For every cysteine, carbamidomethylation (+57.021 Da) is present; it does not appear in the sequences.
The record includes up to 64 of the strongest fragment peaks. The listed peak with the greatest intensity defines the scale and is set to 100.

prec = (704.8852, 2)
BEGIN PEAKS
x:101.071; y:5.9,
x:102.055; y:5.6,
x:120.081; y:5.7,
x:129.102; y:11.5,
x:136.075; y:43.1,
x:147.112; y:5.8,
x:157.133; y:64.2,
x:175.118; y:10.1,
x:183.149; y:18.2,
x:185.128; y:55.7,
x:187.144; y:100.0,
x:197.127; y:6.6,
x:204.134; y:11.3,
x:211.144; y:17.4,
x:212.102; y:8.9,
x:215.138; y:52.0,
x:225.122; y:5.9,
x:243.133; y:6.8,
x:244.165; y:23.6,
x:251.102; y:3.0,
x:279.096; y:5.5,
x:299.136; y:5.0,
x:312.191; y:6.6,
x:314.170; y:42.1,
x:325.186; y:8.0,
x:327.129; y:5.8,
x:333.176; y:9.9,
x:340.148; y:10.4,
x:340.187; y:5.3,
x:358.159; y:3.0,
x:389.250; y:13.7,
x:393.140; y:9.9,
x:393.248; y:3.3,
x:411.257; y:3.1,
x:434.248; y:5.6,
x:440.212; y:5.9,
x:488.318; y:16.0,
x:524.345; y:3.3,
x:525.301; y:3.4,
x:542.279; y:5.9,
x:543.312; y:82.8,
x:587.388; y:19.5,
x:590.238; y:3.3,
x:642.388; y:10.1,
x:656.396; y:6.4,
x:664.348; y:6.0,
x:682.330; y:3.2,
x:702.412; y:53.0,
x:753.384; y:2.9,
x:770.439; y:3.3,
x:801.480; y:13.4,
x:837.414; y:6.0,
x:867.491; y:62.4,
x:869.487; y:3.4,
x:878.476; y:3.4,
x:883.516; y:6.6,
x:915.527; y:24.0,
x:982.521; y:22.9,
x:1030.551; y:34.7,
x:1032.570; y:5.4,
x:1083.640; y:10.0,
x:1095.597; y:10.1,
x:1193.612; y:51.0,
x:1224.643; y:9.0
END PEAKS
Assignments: 147.112 = y1, 204.134 = y2, 333.176 = y3, 543.312 = y5, 656.396 = y6, 770.439 = y7, 867.491 = y8, 434.248 = y8^2+, 982.521 = y9, 1095.597 = y10, 1224.643 = y11, 185.128 = b2, 314.170 = b3, 542.279 = b5, 129.102 = y1-H2O, 525.301 = y5-H2O, 157.133 = a2, 325.186 = internal PNI, 327.129 = internal DPN, 340.148 = internal EID-H2O, 340.187 = internal PIE, 358.159 = internal EID, 440.212 = internal IDPN, 102.055 = Imm-E
Ranking:
* AIEIDPNIPIEGK [firm, 99%]
Chemical formula: C63H105N15O21 | Theoretical neutral mass: 1407.7609 Da | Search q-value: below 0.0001 | Precursor neutral mass: 1407.756 Da
Likely also present: TLYDNVDVVTIR, 2+, precursor 704.38. Ions: 175.118 = y1, 215.138 = b2, 389.250 = y3, 488.318 = y4, 587.388 = y5, 702.412 = y6, 801.480 = y7, 915.527 = y8, 1030.551 = y9, 1193.612 = y10

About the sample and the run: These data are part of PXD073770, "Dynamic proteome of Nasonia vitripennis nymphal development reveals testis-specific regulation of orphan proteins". The sample is from Nasonia vitripennis. The proteins underwent trypsin digestion. Acquisition was done on Q Exactive HF.